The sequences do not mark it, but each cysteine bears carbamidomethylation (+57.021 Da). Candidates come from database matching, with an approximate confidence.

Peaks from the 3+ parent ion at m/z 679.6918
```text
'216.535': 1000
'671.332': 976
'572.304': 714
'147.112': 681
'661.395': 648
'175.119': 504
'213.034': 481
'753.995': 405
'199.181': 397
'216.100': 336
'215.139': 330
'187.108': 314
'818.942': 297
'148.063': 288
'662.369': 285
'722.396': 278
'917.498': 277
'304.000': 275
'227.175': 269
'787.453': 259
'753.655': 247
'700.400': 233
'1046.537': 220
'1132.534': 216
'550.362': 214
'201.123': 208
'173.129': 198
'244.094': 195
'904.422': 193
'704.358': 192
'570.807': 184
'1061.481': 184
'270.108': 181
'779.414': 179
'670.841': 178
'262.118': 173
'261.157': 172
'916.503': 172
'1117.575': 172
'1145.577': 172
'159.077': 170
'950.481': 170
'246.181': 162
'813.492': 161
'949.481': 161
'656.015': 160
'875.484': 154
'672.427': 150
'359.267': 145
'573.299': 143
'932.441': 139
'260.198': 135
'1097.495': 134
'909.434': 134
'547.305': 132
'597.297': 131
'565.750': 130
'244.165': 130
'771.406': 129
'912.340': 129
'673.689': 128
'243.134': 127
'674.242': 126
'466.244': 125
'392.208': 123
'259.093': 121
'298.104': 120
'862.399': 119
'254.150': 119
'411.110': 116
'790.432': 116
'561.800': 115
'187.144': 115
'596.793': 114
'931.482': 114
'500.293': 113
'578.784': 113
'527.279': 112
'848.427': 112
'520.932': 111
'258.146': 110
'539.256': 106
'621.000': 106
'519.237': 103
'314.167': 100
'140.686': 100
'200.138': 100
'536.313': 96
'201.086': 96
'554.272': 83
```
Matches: {"ASELGHSLNESVLKPAQEK": "99%"}
Formula: C87H145N25O31; Calculated monoisotopic mass: 2036.0538 Da; Explained intensity: 18%; Backbone bonds with an ion: 11 of 18; Protein: ADP-ribosylation factor GTPase-activating protein 1 (ARFGAP1, F1MI54); Location: 250-268; Organism: Bos taurus
Marked peaks: y1 +K at 147.112, y5 at 572.304, y6 +K at 700.400, y7 +L at 813.492, y9++ +SV at 500.293, y14++ at 790.432, y15++ +G at 818.942, y16++ +L at 875.484, y18+++ +SE at 656.015, b2 +AS at 159.077, b9 at 909.434, y2-H2O at 258.146, y17-NH3++ at 931.482, b3-H2O at 270.108, precursor-H2O+++ at 673.689

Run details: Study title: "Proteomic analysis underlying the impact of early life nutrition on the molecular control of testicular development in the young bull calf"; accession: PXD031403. The sample was sourced from Bos taurus. Protease for the digest: trypsin. Fragment spectra were generated by HCD and measured on Q Exactive.